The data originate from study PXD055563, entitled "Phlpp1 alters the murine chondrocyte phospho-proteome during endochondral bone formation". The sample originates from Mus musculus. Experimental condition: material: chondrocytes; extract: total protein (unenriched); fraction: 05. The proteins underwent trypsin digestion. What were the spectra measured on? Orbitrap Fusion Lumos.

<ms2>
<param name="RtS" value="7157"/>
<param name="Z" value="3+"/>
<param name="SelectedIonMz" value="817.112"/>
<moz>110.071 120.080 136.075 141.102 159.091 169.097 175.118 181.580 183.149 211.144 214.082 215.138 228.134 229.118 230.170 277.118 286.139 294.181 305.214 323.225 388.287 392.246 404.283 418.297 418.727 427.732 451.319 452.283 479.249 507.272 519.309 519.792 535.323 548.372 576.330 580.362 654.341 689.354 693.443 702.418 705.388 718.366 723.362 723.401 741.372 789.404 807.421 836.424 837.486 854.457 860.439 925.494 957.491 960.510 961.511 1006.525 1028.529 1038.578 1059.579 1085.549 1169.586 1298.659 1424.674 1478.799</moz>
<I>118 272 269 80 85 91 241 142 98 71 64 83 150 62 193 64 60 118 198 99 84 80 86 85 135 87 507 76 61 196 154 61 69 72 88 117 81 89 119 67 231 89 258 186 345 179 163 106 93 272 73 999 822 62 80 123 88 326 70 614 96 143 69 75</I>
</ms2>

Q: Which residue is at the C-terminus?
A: R (arginine).

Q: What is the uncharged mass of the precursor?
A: It is 2448.314 Da, since (m/z − 1.00728) × 3 gives that value.

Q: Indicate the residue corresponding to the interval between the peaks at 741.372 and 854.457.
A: The match is leucine or isoleucine (L/I): gap 113.085, residue mass 113.084.

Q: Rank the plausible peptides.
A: {"[TMTpro]-SN[Deamidated]FSLAILNVGAPAAGMNAAVR": "very strong"}

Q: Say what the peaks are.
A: {"b6": 925.494, "y10": 957.491, "y12": 1085.549, "b4": 741.372, "b7": 1038.578, "imm F": 120.080, "b5": 854.457, "b4-H2O": 723.362, "y1": 175.118, "intact tag": 305.214, "b2": 507.272, "y8": 789.404, "internal LN": 228.134, "y14": 1298.659, "internal AP": 169.097, "y7": 718.366, "y11": 1028.529, "b3": 654.341, "b1": 392.246, "internal AP-CO": 141.102, "y9": 860.439, "y10++": 479.249}